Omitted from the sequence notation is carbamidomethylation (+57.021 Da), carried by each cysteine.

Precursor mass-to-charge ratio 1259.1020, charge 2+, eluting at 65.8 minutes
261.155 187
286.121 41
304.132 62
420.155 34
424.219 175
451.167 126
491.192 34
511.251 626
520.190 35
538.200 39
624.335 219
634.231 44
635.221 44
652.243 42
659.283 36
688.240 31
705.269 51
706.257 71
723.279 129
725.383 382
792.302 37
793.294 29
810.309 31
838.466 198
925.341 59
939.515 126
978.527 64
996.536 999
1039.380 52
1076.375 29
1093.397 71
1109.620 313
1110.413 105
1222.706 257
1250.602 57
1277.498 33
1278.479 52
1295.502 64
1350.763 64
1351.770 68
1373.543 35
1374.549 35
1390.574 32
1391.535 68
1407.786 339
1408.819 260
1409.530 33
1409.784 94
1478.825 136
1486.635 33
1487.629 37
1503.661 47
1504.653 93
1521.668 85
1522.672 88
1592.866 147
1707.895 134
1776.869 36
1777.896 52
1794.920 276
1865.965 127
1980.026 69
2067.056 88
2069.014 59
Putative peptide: MTAM(ox)SNASDNAGQLIGTLTLSYNK, almost certain
Mass error: +0.3 ppm; Intensity explained: 86%; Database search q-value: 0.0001; Precursor neutral mass: 2516.189 Da
Marked peaks: {"y9": 996.54, "y4": 511.25, "y6": 725.38, "y13": 1407.79, "y10": 1109.62, "y17": 1794.92, "y11": 1222.71, "y5": 624.34, "y7": 838.47, "y2": 261.16, "y3": 424.22, "y15": 1592.87, "y14": 1478.83, "y16": 1707.90, "b7": 723.28, "y18": 1865.97, "b4": 451.17, "y8": 939.52, "b11": 1110.41, "b15-17": 1504.65, "b15 M+1": 1522.67, "b15": 1521.67, "b7-17": 706.26, "b11-17": 1093.40, "y12 M+1": 1351.77, "b13": 1295.50, "y12": 1350.76, "y9-18": 978.53, "b3": 304.13, "b9": 925.34, "b10": 1039.38, "b13-17": 1278.48, "y17-17": 1777.90, "b7-18": 705.27, "b15-18": 1503.66, "b6-18": 634.23, "b6-17": 635.22, "b6": 652.24, "b3-18": 286.12, "b5": 538.20, "b8-18": 792.30, "b7-64": 659.28, "b5-18": 520.19, "int(AM(ox)SN)": 420.16, "b13-18": 1277.50, "b14-18": 1390.57, "b8": 810.31}

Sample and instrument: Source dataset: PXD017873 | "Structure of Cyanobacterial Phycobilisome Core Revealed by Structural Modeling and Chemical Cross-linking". The specimen is from Synechocystis sp. PCC 6803 substr. GT-S. The study aims to model the structure of the cyanobacterial phycobilisome core and its coupling to the photosystems. Isolated phycobilisome core preparations were cross-linked with an isotope-coded cross-linker, and the cross-links were identified by mass spectrometry. The cross-link restraints were combined with homology modeling. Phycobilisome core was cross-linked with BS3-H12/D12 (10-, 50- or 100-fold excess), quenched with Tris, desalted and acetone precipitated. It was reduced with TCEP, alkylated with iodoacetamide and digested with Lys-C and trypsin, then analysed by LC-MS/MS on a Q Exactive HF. The digestion used trypsin. The peptides were measured on Q Exactive HF.